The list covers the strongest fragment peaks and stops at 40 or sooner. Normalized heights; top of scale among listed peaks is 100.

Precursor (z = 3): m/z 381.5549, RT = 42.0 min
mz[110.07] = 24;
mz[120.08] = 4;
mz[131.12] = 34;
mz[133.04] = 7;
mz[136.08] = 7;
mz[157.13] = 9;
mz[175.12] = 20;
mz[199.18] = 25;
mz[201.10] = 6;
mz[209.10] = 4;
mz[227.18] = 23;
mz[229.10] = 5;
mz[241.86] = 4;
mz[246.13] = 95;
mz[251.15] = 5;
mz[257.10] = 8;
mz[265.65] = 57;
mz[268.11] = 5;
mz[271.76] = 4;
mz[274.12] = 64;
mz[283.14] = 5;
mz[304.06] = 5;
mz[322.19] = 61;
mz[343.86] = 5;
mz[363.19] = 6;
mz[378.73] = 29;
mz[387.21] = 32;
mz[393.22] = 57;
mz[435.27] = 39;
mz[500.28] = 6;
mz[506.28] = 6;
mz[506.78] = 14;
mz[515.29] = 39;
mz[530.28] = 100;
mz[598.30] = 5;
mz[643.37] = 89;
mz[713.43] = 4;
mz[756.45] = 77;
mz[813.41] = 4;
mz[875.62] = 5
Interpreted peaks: y1 = 175.12, y2 = 322.19, y3 = 393.22, y4 = 530.28, y4++ = 265.65, y5 = 643.37, y6 = 756.45, y6++ = 378.73, y7++ = 435.27, y8++ = 515.29, b2 = 274.12, b3 = 387.21, b4 = 500.28, y8-NH3++ = 506.78, a2 = 246.13, internal IL-CO = 199.18, internal HA = 209.10, internal IL = 227.18, internal LH = 251.15, imm. H = 110.07, imm. F = 120.08, imm. C(cam) = 133.04
Proposed peptide: LC[Carbamidomethyl]ILLHAFR (0.99)
Elemental formula: C53H87N15O11S
Mass error: -0.1 ppm
Matched intensity: 87%
Neutral mass: 1141.643 Da
Order not fixed by the main ion series: none

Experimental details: The sample: run type: standard. The experiment used HCD for fragmentation. No biological sample was used; the peptides were synthesised.